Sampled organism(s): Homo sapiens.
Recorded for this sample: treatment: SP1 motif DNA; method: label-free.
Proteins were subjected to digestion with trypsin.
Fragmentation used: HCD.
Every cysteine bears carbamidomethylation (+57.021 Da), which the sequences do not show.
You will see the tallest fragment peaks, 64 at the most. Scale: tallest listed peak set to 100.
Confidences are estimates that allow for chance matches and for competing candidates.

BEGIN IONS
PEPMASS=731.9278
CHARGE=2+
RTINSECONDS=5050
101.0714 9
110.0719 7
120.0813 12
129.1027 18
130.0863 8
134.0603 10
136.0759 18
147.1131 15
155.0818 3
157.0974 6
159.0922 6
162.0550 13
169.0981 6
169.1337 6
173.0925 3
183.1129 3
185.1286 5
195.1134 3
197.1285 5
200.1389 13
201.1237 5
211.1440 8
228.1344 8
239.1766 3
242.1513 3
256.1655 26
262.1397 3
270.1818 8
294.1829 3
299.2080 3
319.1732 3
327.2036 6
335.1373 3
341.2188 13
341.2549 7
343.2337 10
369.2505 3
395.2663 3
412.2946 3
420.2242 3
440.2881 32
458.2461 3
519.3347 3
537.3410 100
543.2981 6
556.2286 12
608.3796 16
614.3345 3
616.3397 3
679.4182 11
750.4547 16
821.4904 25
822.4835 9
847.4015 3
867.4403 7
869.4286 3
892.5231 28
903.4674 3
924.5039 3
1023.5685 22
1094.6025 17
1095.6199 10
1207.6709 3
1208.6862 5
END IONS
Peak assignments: 147.1131 -> y1 | 343.2337 -> y3 | 537.3410 -> y5 | 608.3796 -> y6 | 679.4182 -> y7 | 750.4547 -> y8 | 821.4904 -> y9 | 892.5231 -> y10 | 1094.6025 -> y12 | 1207.6709 -> y13 | 157.0974 -> b2 | 256.1655 -> b3 | 369.2505 -> b4 | 440.2881 -> b5 | 1023.5685 -> b12 | 130.0863 -> y1-NH3 | 129.1027 -> a2 | 341.2549 -> a4 | 412.2946 -> a5 | 169.0981 -> AP internal | 169.1337 -> PV-CO internal | 185.1286 -> LA internal | 195.1134 -> PP internal | 197.1285 -> PV internal | 270.1818 -> GVL internal | 294.1829 -> PPV internal | 341.2188 -> GVLA internal
Candidates: {"VGVLAMAAAAAPPPVK": 0.99}
Calculated mass: 1461.8378 Da
Mass error: +2.2 ppm
Bonds covered: 13 of 15
From protein: ATPase family AAA domain-containing protein 5 (ATAD5, Q96QE3)
Species: Homo sapiens
Residues the ladder does not order: V1-G2, P14-V15